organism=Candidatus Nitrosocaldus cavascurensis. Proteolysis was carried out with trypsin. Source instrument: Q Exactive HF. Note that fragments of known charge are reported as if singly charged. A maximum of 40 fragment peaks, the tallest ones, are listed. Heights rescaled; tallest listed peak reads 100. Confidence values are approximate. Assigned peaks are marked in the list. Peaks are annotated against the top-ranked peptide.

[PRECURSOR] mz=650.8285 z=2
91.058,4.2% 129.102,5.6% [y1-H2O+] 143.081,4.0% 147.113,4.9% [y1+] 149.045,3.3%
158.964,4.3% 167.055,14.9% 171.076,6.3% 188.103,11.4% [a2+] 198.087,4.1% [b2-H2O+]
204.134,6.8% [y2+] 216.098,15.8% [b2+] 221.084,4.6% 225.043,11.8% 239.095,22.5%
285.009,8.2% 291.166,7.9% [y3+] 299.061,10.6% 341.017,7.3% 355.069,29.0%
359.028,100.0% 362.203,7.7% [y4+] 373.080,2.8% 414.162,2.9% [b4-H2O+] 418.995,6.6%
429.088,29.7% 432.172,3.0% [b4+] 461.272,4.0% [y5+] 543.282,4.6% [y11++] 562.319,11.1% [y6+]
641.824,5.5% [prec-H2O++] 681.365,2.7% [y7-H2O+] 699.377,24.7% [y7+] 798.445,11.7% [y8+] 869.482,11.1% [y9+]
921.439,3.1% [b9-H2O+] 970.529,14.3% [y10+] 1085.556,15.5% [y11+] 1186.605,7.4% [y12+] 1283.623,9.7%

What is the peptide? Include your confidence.
NTDTAVHTVASGK
Posterior probability: 99%